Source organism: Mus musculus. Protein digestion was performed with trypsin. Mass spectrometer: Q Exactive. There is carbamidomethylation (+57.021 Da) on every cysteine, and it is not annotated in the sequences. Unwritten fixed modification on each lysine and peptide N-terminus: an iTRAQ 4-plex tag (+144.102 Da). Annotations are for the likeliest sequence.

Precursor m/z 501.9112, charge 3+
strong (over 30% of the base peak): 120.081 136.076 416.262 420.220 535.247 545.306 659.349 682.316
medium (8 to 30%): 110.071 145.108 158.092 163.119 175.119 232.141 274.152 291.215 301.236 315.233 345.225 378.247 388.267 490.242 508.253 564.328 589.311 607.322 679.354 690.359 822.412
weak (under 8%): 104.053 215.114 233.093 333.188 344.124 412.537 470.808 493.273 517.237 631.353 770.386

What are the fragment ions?
175.119 [y_1], 333.188 [y_3], 420.220 [y_4], 535.247 [y_5], 682.316 [y_6], 232.141 [b_1], 345.225 [b_2], 416.262 [b_3], 545.306 [b_4], 659.349 [b_5], 822.412 [b_6], 158.092 [y_1-NH3], 215.114 [y_2-NH3], 517.237 [y_5-H2O], 388.267 [a_3], 631.353 [a_5], 120.081 [imm(F)], 136.076 [imm(Y)], 145.108 [whole tag]

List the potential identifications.
- SLAENYFDSTGR [0.99]

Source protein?
Glutathione S-transferase LANCL1 (Lancl1, O89112), residues 16 to 27.

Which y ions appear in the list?
y1, y3, y4, y5 and y6.

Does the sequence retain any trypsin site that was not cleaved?
It has none.

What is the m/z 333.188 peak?
The peak at m/z 333.188 comes from y_3, that is, the last 3 residues (TGR), charge 1+.